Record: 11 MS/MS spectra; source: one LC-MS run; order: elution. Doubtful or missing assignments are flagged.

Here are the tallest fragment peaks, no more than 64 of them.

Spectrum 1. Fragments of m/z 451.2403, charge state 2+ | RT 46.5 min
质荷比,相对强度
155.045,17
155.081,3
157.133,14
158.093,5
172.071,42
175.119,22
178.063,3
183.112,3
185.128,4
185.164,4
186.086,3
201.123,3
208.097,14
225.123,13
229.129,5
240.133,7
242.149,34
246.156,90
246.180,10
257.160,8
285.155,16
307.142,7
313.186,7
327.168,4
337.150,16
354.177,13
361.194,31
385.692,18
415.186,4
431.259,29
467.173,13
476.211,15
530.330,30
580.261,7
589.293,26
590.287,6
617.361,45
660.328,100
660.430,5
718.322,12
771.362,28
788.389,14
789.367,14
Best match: LQALDDAR
Posterior probability: 99%
Runners-up: none close
Bonds covered: 6 of 7 | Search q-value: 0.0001 | Precursor neutral mass: 900.466 Da
Ion assignments: y1 at 175.12, y2 at 246.16, y4 at 476.21, y5 at 589.29, y6 at 660.33, y7 at 788.39, b2 at 242.15, b3 at 313.19, y1-NH3 at 158.09, y2-NH3 at 229.13, y7-NH3 at 771.36, y7-H2O++ at 385.69, b2-NH3 at 225.12, internal AL-CO at 157.13, internal AL at 185.13
Looks chimeric with: GNLSVGGAVK/2 at m/z 451.26, with b2 at 172.07, y2 at 246.18, b3 at 285.16, y5 at 431.26, y6 at 530.33, y7 at 617.36

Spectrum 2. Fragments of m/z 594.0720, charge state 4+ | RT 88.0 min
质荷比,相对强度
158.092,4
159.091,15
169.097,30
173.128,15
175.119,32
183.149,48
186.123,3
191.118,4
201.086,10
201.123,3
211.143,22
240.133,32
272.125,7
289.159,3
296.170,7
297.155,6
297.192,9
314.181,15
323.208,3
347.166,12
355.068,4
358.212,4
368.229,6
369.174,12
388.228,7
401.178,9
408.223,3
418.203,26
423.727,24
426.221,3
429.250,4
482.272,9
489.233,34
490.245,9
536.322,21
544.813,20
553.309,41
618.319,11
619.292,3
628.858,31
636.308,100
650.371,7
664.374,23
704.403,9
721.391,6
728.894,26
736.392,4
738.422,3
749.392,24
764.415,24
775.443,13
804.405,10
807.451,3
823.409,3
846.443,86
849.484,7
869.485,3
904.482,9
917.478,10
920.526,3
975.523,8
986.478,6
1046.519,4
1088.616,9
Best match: KNAPAAPAKPAAPAAEAPIFAAGDR
Posterior probability: 99%
Runners-up: none close
Bonds covered: 15 of 24 | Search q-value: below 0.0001 | Precursor neutral mass: 2372.259 Da
Ion assignments: y1 at 175.12, y3 at 347.17, y4 at 418.20, y6 at 636.31, y7 at 749.39, y8 at 846.44, y8++ at 423.73, y9 at 917.48, y10 at 1046.52, b3 at 314.18, b5 at 482.27, b6 at 553.31, b8 at 721.39, b9 at 849.48, b12 at 1088.62, b12++ at 544.81, b14++ at 628.86, b15++ at 664.37, b16++ at 728.89, b17++ at 764.42, b19++ at 869.49, y1-NH3 at 158.09, y4-NH3 at 401.18, b3-H2O at 296.17, b3-NH3 at 297.16, internal AP at 169.10, internal PI-CO at 183.15, internal AE at 201.09, internal PI at 211.14, internal APA at 240.13, internal AAE at 272.13, internal PAK at 297.19, internal PIF at 358.21, internal APAK at 368.23, internal PAAE at 369.17, internal PAAPA at 408.22, internal APIF at 429.25

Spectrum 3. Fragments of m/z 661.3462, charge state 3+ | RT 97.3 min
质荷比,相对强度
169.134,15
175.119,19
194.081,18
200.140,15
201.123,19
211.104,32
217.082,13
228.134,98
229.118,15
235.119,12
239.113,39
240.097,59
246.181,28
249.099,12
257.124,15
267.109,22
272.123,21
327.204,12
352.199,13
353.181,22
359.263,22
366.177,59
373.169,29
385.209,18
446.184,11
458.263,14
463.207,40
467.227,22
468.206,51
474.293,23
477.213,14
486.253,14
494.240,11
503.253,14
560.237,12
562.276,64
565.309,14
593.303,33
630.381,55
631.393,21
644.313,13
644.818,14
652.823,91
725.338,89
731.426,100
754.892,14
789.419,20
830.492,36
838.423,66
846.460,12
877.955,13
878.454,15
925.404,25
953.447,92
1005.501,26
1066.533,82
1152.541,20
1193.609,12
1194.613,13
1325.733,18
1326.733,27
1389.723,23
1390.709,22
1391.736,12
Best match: VQVEHPVSEM(+15.99)VTGVDIVK
Posterior probability: 99%
Runners-up: none close
Bonds covered: 11 of 17 | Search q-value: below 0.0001 | Precursor neutral mass: 1981.017 Da
Ion assignments: y2 at 246.18, y3 at 359.26, y4 at 474.29, y6 at 630.38, y7 at 731.43, y8 at 830.49, y11 at 1193.61, y13 at 1389.72, y16++ at 877.96, b2 at 228.13, b3 at 327.20, b5 at 593.30, b7 at 789.42, b9 at 1005.50, b9++ at 503.25, b10 at 1152.54, y13-CH4SO at 1325.73, y14-H2O++ at 754.89, b2-NH3 at 211.10, b9-H2O++ at 494.24, a2 at 200.14, a5 at 565.31, internal GVD at 272.12, internal VEH at 366.18, internal TGVD at 373.17, internal GVDI at 385.21, internal PVSEM(+15.99) at 560.24, y16++ 13C at 878.45, y11 13C at 1194.61, y13-CH4SO 13C at 1326.73

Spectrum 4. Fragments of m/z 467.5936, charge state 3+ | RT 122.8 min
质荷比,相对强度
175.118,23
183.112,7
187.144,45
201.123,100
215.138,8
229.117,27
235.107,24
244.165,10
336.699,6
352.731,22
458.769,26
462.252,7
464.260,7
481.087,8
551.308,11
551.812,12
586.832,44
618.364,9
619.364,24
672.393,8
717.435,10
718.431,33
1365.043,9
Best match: DLAGQPDLLFRR
Posterior probability: 90%
Runners-up: none close
Bonds covered: 5 of 11 | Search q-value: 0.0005 | Precursor neutral mass: 1399.759 Da
Ion assignments: y1 at 175.12, y5++ at 352.73, y7++ at 458.77, y9++ at 551.31, y10++ at 586.83, b2 at 229.12, a2 at 201.12, y9++ 13C at 551.81

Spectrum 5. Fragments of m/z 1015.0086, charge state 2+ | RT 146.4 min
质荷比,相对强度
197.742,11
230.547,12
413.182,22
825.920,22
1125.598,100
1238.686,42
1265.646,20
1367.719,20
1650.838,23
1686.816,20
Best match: YAGSPWELGLAETHQTLR
Posterior probability: 60%
Runners-up: none close
Precursor neutral mass: 2028.003 Da
Ion assignments: y10 at 1125.60, y11 at 1238.69, y12 at 1367.72, y14 at 1650.84, y14++ at 825.92, internal PWE at 413.18

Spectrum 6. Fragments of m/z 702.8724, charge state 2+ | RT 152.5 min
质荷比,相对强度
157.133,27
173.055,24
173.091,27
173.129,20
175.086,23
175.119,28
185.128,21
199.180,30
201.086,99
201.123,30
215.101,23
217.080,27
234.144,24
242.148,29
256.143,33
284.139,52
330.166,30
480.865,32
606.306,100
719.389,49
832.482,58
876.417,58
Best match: EALC(+57.02)VLLGSVESK
Posterior probability: 90%
Runners-up: none close
Bonds covered: 5 of 12 | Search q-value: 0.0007 | Precursor neutral mass: 1403.730 Da
Ion assignments: y2 at 234.14, y6 at 606.31, y7 at 719.39, y8 at 832.48, b2 at 201.09, a2 at 173.09, internal AL-CO at 157.13, internal AL at 185.13, internal ES at 217.08

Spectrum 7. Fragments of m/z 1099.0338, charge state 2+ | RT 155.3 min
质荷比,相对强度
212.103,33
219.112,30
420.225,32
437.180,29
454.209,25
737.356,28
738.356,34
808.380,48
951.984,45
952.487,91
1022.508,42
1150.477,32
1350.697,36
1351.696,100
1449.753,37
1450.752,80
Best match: YMPNGNAVTNITLATSESWK
Posterior probability: 90%
Runners-up: none close
Bonds covered: 7 of 19 | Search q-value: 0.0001 | Precursor neutral mass: 2196.053 Da
Ion assignments: y3 at 420.23, y6 at 737.36, y7 at 808.38, y9 at 1022.51, y12 at 1350.70, y13 at 1449.75, y18++ at 951.98, y18++ 13C at 952.49

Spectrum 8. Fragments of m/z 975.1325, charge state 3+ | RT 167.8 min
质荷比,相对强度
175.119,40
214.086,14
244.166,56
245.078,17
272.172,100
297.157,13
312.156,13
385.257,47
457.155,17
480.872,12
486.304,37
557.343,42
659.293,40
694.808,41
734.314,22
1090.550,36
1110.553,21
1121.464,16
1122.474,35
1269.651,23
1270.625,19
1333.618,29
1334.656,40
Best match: FM(+15.99)GPEGVGNSEITAIAGDASEGM(+15.99)LATLPR
Posterior probability: 90%
Runners-up: none close
Bonds covered: 9 of 28 | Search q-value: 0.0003 | Precursor neutral mass: 2922.376 Da
Ion assignments: y1 at 175.12, y2 at 272.17, y3 at 385.26, y4 at 486.30, y5 at 557.34, y10 at 1090.55, y13 at 1333.62, b7 at 734.31, b11 at 1121.46, y13-CH4SO at 1269.65

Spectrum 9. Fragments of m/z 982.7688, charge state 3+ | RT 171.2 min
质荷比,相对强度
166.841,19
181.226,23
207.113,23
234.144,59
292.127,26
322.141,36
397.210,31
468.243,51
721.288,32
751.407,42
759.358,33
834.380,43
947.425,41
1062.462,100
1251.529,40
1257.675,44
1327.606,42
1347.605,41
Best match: DAYSFHLSQDSLQQTYDGMYQAYSK
Posterior probability: 90%
Runners-up: none close
Bonds covered: 9 of 24 | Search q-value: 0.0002 | Precursor neutral mass: 2945.285 Da
Ion assignments: y2 at 234.14, y3 at 397.21, y4 at 468.24, y6 at 759.36, y8 at 947.43, y9 at 1062.46, b6 at 721.29, b7 at 834.38, b11 at 1251.53, b12-NH3 at 1347.61, a3 at 322.14, internal YQ at 292.13

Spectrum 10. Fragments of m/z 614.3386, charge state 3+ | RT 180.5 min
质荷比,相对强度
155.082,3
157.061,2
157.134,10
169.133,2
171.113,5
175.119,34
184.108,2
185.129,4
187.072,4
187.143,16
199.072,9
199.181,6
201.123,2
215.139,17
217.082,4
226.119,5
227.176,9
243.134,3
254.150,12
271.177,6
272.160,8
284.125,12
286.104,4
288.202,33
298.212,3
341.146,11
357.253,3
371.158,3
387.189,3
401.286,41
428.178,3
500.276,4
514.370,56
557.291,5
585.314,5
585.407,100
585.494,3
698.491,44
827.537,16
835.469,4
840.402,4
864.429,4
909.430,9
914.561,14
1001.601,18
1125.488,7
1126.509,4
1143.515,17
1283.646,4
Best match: ITGLDGPGESSELALLLR
Posterior probability: 99%
Runners-up: none close
Bonds covered: 12 of 17 | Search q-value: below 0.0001 | Precursor neutral mass: 1839.994 Da
Ion assignments: y1 at 175.12, y2 at 288.20, y3 at 401.29, y4 at 514.37, y5 at 585.41, y6 at 698.49, y7 at 827.54, y8 at 914.56, y9 at 1001.60, b2 at 215.14, b3 at 272.16, b6 at 557.29, b9 at 840.40, b12 at 1143.52, y2-NH3 at 271.18, b3-H2O at 254.15, b10-H2O at 909.43, a2 at 187.14, internal GP at 155.08, internal LA-CO at 157.13, internal GL at 171.11, internal LA at 185.13, internal GE at 187.07, internal ES-H2O at 199.07, internal LL-CO at 199.18, internal ES at 217.08, internal LL at 227.18, internal EL at 243.13, internal PGE at 284.13, internal LAL at 298.21, internal GPGE at 341.15, internal PGES at 371.16, internal TGLD at 387.19

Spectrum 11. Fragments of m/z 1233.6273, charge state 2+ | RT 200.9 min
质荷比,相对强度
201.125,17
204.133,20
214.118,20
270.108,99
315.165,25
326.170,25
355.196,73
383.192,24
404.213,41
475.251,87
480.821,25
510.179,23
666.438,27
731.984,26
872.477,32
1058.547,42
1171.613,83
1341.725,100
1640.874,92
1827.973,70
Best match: GPDIQEWGELGLLADLNAVAAEGK
Posterior probability: 90%
Runners-up: none close
Bonds covered: 10 of 23 | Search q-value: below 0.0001 | Precursor neutral mass: 2465.240 Da
Ion assignments: y2 at 204.13, y4 at 404.21, y5 at 475.25, y9 at 872.48, y11 at 1058.55, y12 at 1171.61, y14 at 1341.73, y17 at 1640.87, b3 at 270.11, b4 at 383.19, y3-H2O at 315.17, a4 at 355.20, internal PDI at 326.17

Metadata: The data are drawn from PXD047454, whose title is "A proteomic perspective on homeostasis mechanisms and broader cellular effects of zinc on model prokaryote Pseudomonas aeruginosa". Sample organism: Pseudomonas aeruginosa PAO1. The sample: material: cells; medium: M9 minimal medium; time: 16 h (mid-log phase). Peptides were generated by digestion with trypsin. Mass spectrometer used: Q Exactive.